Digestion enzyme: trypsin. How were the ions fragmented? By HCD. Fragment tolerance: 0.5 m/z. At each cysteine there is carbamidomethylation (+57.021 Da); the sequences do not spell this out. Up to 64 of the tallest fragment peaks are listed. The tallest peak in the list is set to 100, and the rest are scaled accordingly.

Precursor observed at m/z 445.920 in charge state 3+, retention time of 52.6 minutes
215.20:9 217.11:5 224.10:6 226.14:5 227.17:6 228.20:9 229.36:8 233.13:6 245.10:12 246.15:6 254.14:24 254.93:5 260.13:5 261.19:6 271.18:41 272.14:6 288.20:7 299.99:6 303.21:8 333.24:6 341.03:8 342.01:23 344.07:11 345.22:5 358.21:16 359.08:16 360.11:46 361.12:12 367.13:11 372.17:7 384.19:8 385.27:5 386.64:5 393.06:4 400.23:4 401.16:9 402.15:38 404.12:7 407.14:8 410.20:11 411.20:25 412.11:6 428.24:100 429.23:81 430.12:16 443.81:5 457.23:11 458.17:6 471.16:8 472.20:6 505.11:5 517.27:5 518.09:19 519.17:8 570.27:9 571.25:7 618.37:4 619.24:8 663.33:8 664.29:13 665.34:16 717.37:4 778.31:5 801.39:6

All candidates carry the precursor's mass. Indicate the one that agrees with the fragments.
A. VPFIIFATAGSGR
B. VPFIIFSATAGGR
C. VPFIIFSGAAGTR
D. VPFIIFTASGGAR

Answer: D

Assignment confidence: near certain, 99%
Peak identities: {"303.21": "y3", "344.07": "b3", "360.11": "y4", "361.12": "y4 isotope", "410.20": "b7^2", "457.23": "b4", "518.09": "y6", "519.17": "y6 isotope", "570.27": "b5 or y11^2", "619.24": "y7", "717.37": "b6"}